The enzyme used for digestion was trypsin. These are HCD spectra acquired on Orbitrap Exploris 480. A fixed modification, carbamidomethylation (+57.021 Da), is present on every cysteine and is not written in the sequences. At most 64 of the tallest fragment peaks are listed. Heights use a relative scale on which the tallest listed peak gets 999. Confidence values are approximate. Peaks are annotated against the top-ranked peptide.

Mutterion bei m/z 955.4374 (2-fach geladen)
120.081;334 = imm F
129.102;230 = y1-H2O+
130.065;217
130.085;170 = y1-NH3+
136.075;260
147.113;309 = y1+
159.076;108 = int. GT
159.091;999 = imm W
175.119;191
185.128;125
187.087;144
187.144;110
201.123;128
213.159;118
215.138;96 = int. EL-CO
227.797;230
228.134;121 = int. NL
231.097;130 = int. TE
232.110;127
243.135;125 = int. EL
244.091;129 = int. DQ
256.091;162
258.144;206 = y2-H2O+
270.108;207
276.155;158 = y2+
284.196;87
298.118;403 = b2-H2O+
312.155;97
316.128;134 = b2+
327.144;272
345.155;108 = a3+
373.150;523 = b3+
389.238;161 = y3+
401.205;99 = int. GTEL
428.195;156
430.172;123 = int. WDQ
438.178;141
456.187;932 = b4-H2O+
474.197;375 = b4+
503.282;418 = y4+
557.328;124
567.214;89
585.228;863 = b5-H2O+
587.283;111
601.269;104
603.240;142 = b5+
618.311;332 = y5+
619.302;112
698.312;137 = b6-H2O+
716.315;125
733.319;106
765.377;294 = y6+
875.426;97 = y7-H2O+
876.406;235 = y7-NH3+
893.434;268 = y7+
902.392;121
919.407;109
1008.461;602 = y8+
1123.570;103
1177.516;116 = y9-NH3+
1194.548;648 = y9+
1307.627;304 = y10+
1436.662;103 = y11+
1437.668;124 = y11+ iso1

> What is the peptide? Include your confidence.
(+42.01)-SWGTELWDQFDNLEK
Probability correct: 99%
Other possibilities: -

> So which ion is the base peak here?
m/z 159.091: imm W, the immonium ion of tryptophan.

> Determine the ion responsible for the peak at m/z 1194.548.
m/z 1194.548 corresponds to y9+, i.e. the last 9 residues (WDQFDNLEK), charge 1+.

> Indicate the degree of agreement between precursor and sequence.
The m/z should be 955.4338 in theory, so the error is +3.8 ppm.

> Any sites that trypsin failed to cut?
None present.